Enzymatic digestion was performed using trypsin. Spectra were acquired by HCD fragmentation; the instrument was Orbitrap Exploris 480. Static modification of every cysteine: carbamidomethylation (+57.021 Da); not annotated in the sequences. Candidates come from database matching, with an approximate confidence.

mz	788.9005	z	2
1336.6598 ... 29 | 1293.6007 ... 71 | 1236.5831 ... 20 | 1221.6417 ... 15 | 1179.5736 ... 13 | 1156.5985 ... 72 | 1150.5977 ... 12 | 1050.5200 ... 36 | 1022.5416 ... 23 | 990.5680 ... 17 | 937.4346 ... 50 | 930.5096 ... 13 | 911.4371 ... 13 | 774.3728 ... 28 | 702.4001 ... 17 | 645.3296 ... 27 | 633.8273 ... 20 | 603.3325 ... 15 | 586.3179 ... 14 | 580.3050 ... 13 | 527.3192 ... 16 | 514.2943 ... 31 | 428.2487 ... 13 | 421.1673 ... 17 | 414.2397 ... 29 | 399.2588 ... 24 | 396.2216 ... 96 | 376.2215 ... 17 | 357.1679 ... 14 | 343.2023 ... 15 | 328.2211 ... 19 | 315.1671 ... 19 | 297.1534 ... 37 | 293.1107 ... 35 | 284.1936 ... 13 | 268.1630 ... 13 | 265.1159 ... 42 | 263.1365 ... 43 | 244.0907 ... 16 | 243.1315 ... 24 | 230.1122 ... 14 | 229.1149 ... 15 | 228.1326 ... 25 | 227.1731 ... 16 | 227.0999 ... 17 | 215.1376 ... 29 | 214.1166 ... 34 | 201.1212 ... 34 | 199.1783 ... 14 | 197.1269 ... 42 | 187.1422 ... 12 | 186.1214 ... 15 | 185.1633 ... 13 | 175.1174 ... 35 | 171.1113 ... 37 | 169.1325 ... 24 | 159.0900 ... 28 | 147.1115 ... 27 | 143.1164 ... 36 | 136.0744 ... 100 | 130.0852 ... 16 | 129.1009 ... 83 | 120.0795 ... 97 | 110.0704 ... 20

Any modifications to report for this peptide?
No modifications to list.

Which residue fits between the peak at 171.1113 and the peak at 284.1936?
The gap comes to 113.0823. The residue that fits is leucine or isoleucine (L/I), residue mass 113.0841.

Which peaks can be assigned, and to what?
| m/z | ion |
|---|---|
| 175.1174 | y1 +R |
| 514.2943 | y4 +PLE |
| 645.3296 | y5 +M |
| 774.3728 | y6 +E |
| 937.4346 | y7 +Y |
| 1050.5200 | y8 +L |
| 1236.5831 | y10 +GE |
| 1293.6007 | y11 +G |
| 171.1113 | b2 +GL |
| 284.1936 | b3 +I |
| 143.1164 | a2 |
| 228.1326 | internal IGG |
| 244.0907 | internal GGE |
| 136.0744 | immonium Y |

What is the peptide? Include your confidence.
1) GLIGGELYEMPLER, fairly high

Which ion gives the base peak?
Identity of m/z 136.0744: immonium Y - the immonium ion of tyrosine.